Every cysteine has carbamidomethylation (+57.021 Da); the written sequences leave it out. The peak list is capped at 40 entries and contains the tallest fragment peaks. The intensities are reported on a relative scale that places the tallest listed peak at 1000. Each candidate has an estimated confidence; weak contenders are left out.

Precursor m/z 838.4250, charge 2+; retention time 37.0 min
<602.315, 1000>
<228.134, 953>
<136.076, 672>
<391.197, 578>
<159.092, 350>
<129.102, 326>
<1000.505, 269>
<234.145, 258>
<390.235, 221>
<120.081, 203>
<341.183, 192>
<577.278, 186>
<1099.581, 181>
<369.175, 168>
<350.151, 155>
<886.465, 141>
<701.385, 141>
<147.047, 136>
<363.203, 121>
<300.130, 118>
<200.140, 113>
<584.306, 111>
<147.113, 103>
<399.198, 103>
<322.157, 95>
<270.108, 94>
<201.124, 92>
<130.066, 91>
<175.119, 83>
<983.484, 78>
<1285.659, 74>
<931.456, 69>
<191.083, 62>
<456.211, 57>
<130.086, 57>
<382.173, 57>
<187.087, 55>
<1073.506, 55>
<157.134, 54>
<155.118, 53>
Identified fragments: y_1-H2O = 129.102; y_1-NH3 = 130.086; immonium Y = 136.076; y_1 = 147.113; immonium W = 159.092; a_2 = 200.140; b_2 = 228.134; y_2 = 234.145; internal PDG = 270.108; internal NGQ = 300.130; internal YW-CO = 322.157; internal YW = 350.151; a_3 = 363.203; internal VPDG = 369.175; y_4 = 390.235; b_3 = 391.197; internal VNGQ = 399.198; internal PDGVS = 456.211; b_4 = 577.278; y_6-H2O = 584.306; y_6 = 602.315; y_7 = 701.385; y_9 = 886.465; y_10-NH3 = 983.484; y_10 = 1000.505; y_11 = 1099.581; y_12 = 1285.659
Peptide candidates:
1) [Carbamyl]-ALYWVNGQVPDGVSK (confidence 90%)
Mods: carbamylation on the N-terminus
Molecular formula: C76H114N20O23
Calculated monoisotopic mass: 1674.8366 Da
Share of listed intensity explained: 85%
Bonds covered: 10 of 14
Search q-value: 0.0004
Source protein: Apolipoprotein B-100 (APOB, P04114)
Organism: Homo sapiens
Measured neutral mass: 1674.835 Da
Stretches of unproven order: A1-L2, G7-Q8, P10-D11, G12-V13

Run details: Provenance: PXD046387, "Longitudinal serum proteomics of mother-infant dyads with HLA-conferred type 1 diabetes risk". The biological source of the sample is Homo sapiens. Recorded for this sample: material: serum; clinical group: HLA-conferred type 1 diabetes risk; time: time of delivery. Proteolysis was carried out with trypsin. Note that the data were acquired on Q Exactive HF with HCD fragmentation.